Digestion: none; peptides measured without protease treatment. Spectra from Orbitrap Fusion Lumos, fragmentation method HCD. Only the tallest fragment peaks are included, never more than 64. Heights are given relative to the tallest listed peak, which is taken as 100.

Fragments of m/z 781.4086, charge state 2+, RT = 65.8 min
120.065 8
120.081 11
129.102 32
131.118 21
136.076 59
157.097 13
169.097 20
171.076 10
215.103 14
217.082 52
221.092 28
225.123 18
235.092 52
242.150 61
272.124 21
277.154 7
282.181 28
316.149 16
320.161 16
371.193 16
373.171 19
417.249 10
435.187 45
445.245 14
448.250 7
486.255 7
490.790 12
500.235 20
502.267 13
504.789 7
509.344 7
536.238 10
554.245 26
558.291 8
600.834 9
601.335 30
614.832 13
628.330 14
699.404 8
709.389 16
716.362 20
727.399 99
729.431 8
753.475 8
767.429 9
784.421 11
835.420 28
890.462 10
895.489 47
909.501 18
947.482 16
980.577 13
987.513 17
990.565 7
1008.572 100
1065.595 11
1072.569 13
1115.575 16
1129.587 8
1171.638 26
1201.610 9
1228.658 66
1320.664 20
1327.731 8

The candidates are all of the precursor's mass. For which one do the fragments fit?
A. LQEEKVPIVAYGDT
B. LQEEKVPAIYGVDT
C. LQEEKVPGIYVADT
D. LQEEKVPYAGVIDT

The peptide is LQEEKVPAIYGVDT (B). Matched b and y ions per candidate: 10 for A, 18 for B, 10 for C and 13 for D.

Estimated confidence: very high, 99%
Ion assignments: y1 = 120.065, y2 = 235.092, y5 = 554.245, y8 = 835.420, y12 = 1320.664, b2 = 242.150, b3 = 371.193, b4 = 500.235, b5 = 628.330, b6 = 727.399, b8 = 895.489, b8(2+) = 448.250, b9 = 1008.572, b9(2+) = 504.789, b10 = 1171.638, b11 = 1228.658, b11(2+) = 614.832, b12 = 1327.731, y2-H2O = 217.082, y3-H2O = 316.149, y4-H2O = 373.171, y5-H2O = 536.238, b2-NH3 = 225.123, b6-H2O = 709.389, b9-H2O = 990.565, a6 = 699.404, a9 = 980.577, GV-CO internal = 129.102, GV internal = 157.097, PA internal = 169.097, VD internal = 215.103, YG internal = 221.092, GVD internal = 272.124, IY internal = 277.154, PAI internal = 282.181, YGV internal = 320.161, YGVD internal = 435.187, PAIY internal = 445.245, EEKV internal = 486.255, PAIYG internal = 502.267, PAIYGV internal = 601.335, Y immonium = 136.076